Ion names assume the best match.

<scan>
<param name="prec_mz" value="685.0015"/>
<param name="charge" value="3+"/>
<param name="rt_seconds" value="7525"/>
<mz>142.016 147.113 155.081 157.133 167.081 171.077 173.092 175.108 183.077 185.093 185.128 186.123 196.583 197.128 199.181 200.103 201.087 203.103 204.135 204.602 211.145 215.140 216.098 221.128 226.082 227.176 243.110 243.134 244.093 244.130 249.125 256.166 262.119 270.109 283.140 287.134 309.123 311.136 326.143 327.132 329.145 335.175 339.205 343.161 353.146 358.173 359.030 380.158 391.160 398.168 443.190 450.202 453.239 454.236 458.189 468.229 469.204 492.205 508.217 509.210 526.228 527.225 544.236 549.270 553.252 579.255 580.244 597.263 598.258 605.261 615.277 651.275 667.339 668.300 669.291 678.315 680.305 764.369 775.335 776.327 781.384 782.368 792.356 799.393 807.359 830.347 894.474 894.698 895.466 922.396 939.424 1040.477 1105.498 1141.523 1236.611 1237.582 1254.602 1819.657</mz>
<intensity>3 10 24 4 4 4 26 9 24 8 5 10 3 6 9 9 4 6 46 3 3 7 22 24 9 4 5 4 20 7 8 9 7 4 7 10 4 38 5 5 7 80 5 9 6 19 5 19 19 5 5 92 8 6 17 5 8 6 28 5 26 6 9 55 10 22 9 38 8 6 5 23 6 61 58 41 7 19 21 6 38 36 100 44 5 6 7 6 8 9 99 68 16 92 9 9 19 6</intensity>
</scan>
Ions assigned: [(147.113, "y1"), (204.135, "y2"), (335.175, "y3"), (450.202, "y4"), (549.270, "y5"), (678.315, "y6"), (792.356, "y7"), (939.424, "y8"), (1040.477, "y9"), (1141.523, "y10"), (1254.602, "y11"), (201.087, "b2"), (329.145, "b3"), (443.190, "b4"), (544.236, "b5"), (615.277, "b6"), (799.393, "b8"), (186.123, "y2-H2O"), (775.335, "y7-NH3"), (922.396, "y8-NH3"), (1237.582, "y11-NH3"), (183.077, "b2-H2O"), (311.136, "b3-H2O"), (526.228, "b5-H2O"), (597.263, "b6-H2O"), (668.300, "b7-H2O"), (669.291, "b7-NH3"), (781.384, "b8-H2O"), (782.368, "b8-NH3"), (894.474, "b9-H2O"), (173.092, "a2"), (157.133, "internal AL-CO"), (175.108, "internal TT-CO"), (185.093, "internal TT-H2O"), (185.128, "internal AL"), (197.128, "internal LT-H2O"), (199.181, "internal LL-CO"), (200.103, "internal AQ"), (203.103, "internal TT"), (215.140, "internal LT"), (216.098, "internal NT"), (221.128, "internal TF-CO"), (226.082, "internal NE-H2O"), (227.176, "internal LL"), (243.110, "internal QN"), (244.093, "internal NE"), (244.130, "internal TAA"), (249.125, "internal TF"), (256.166, "internal AAL"), (262.119, "internal FN"), (287.134, "internal NTA"), (343.161, "internal NEV"), (358.173, "internal NTAA"), (391.160, "internal FNE"), (458.189, "internal NEVD")]
Plausible peptides:
1. EAQNTAALLTTFNEVDMGK [very high, 99%]
Formula: C87H141N23O32S | Theoretical neutral mass: 2051.9834 Da | Intensity explained: 80% | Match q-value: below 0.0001 | Protein: Dihydrolipoyllysine-residue succinyltransferase component of 2-oxoglutarate dehydrogenase complex (B9G79_05645, A0A1Z3N6M0) | Protein positions: 202-220 | Residues whose order the peaks leave open: E1-A2, A7-L8

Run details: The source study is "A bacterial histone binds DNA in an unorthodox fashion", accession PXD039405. Sample conditions: organism: Bdellovibrio bacteriovorus; material: cells; extract: whole cell extract; method: Q Exactive, HCD, 120 min gradient. The protease here was trypsin. The peptide ions were fragmented by HCD.